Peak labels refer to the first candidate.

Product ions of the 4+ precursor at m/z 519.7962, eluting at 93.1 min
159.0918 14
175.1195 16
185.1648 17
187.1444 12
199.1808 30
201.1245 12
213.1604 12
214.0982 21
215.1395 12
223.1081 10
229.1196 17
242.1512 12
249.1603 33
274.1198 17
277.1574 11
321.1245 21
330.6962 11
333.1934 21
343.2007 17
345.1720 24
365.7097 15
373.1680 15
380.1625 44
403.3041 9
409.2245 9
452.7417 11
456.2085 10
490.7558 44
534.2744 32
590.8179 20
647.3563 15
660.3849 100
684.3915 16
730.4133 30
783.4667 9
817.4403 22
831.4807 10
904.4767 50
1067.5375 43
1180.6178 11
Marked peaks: a2 = 187.1444 | b2 = 215.1395 | AGL internal = 242.1512 | b4 = 343.2007 | y6++ = 365.7097 | y3 = 403.3041 | y7++ = 409.2245 | y8++ = 452.7417 | PDDK internal = 456.2085 | y9++ = 534.2744 | y10++ = 590.8179 | y11++ = 647.3563 | b7 = 684.3915 | y6 = 730.4133 | b8 = 783.4667 | y7 = 817.4403 | y8 = 904.4767 | y9 = 1067.5375 | y10 = 1180.6178
Peptide call: LTAGLVEVIIYSSPDDKKK
Estimated confidence: 99%
PTMs: none
Elemental formula: C94H158N22O30
Theoretical neutral mass: 2075.1514 Da
Share of listed intensity explained: 42%
Bonds covered: 10 of 18

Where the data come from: Source organism: Bombyx mori. Experimental condition: material: whole animal; time: pupa, day 3 post-pupation; stage: pupa. The protease used was trypsin. MS2 spectra: HCD, acquired on Orbitrap Exploris 480.